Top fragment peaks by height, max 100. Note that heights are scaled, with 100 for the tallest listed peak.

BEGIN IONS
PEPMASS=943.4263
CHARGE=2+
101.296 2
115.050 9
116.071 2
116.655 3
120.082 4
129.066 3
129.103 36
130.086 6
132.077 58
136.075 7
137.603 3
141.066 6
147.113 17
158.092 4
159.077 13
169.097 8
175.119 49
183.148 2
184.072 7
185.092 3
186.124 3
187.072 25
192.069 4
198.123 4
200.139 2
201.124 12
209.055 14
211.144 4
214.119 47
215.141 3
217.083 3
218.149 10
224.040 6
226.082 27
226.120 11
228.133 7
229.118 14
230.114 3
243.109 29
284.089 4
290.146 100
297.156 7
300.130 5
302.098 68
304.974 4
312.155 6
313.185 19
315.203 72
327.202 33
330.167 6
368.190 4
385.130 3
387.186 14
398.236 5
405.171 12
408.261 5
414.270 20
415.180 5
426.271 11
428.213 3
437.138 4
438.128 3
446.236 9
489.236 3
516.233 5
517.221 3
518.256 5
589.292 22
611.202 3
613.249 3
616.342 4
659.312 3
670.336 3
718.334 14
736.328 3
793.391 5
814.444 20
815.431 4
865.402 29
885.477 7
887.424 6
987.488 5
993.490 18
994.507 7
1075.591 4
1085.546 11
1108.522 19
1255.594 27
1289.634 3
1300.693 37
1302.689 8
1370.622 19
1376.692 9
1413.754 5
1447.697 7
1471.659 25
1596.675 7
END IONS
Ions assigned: {"y2": 290.146, "b3": 302.098, "y1": 175.119, "y7": 865.402, "y10": 1255.594, "b2": 187.072, "y12": 1471.659, "y5": 589.292, "y11": 1370.622, "y9": 1108.522, "y8": 993.490, "a4": 387.186, "y6": 718.334, "a2": 159.077, "y3": 405.171, "internal DLT-H2O": 312.155, "internal DLT": 330.167, "b5": 516.233, "y4": 518.256, "b4": 415.180, "y1-NH3": 158.092, "b3-H2O": 284.089, "imm F": 120.082, "b6-H2O": 613.249, "y12++": 736.328}
Interpretation: GEDLTDFDKFEALDDR, probability 99%
Chemical formula: C81H120N20O32
Monoisotopic mass: 1884.8378 Da
Matched intensity: 40%
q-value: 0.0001
Source protein: Serine--tRNA ligase (serS, P37464)
Order taken from the database: G1-E2

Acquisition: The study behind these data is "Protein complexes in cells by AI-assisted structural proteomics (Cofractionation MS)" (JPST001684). The origin of the sample is Bacillus subtilis subsp. subtilis str. 168. Experimental condition: strain: 168. The sample was digested using trypsin. Instrument of acquisition: Q Exactive.